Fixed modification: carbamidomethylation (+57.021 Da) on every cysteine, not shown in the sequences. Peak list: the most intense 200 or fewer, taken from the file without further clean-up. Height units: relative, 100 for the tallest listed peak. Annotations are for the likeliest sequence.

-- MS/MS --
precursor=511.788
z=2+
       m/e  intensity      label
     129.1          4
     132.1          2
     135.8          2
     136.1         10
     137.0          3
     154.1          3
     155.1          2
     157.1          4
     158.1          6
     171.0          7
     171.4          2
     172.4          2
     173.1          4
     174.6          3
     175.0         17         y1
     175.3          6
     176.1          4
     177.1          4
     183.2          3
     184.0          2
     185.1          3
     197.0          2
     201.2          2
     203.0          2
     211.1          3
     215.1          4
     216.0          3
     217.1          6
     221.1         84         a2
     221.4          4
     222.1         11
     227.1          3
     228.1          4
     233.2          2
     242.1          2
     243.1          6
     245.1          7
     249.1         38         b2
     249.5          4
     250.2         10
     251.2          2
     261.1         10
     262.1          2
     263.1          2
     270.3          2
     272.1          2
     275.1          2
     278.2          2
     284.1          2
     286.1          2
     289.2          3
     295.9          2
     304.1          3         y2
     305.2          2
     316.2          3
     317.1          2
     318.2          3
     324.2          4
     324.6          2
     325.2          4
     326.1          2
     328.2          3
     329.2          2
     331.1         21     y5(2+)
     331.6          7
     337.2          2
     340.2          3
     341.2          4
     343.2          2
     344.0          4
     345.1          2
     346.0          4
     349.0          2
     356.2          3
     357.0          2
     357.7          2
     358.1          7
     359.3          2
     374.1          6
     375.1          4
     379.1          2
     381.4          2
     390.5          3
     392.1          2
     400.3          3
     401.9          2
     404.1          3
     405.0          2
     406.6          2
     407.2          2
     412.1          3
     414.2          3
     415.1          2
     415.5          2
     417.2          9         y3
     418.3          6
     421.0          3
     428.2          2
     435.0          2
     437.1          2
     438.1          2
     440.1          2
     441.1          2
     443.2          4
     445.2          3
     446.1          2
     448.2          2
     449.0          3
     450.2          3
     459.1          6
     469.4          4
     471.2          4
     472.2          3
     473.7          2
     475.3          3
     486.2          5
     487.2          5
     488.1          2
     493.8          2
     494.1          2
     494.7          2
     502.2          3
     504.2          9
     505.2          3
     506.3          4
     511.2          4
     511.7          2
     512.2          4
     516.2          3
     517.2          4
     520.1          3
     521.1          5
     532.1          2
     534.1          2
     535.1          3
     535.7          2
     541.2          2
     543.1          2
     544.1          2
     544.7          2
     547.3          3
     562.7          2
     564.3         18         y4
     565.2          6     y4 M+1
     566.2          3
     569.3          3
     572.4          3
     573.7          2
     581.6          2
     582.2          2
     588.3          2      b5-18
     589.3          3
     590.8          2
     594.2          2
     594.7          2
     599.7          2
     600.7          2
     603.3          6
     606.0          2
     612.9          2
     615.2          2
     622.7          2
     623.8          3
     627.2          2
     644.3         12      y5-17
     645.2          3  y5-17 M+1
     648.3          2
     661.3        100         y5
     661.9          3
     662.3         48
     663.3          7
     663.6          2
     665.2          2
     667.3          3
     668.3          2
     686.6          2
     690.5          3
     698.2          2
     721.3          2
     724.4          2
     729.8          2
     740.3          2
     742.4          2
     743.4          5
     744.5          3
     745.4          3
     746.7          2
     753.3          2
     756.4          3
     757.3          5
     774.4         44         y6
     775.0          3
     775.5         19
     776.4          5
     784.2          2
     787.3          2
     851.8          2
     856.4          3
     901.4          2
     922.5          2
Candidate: TFLPFLER, probability 0.99
Modifications: none | Molecular formula: C50H75N11O12 | Matched intensity: 36% | Protein's organism: Trichodesmium erythraeum | Observed mass: 1021.561 Da | Stretches of unproven order: T1-F2

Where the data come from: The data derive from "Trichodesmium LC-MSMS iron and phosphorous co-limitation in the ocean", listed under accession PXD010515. Species sampled: Trichodesmium erythraeum IMS101. Proteins were digested with trypsin. The spectra were recorded on Orbitrap Fusion. Expect fragment mass errors of up to 0.5 m/z.